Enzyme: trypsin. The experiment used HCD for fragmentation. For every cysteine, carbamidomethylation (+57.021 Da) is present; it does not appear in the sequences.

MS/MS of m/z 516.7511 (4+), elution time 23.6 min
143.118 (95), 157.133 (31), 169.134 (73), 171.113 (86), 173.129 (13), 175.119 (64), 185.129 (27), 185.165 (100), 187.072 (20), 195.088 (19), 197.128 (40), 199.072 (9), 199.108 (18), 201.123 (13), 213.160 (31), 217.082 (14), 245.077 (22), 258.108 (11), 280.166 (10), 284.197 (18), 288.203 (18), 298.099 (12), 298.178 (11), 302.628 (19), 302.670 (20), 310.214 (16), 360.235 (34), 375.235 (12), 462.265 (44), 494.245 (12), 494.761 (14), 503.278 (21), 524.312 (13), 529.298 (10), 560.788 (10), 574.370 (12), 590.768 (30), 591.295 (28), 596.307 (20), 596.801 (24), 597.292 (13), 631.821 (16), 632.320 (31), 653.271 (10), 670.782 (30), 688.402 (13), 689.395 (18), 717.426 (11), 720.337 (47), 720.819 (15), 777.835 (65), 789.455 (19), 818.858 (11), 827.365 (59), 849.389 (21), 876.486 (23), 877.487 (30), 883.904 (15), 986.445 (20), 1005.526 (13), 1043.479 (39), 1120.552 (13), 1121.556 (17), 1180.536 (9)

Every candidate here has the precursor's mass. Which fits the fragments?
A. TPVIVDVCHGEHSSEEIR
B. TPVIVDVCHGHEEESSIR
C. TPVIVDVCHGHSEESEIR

B.

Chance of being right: 99%
Identified fragments: a2 = 171.11 | y1 = 175.12 | b2 = 199.11 | b3-H2O = 280.17 | y2 = 288.20 | b3 = 298.18 | int PVI = 310.21 | y3 = 375.24 | y4 = 462.27 | y10²⁺ = 590.77 | y11²⁺ = 670.78 | y13²⁺ = 777.84 | y14-NH3²⁺ = 818.86 | y14²⁺ = 827.37 | y7 = 849.39 | y15²⁺ = 883.90 | y8 = 986.45 | y9 = 1043.48 | y10 = 1180.54
Further peaks fit a co-eluting peptide: GLLAADESTNTIGKR, 3+, precursor 515.95. Ions: b3 = 284.20 | y3 = 360.24 | y5 = 574.37 | y7 = 789.46 | y8 = 876.49 | y9 = 1005.53 | y10 = 1120.55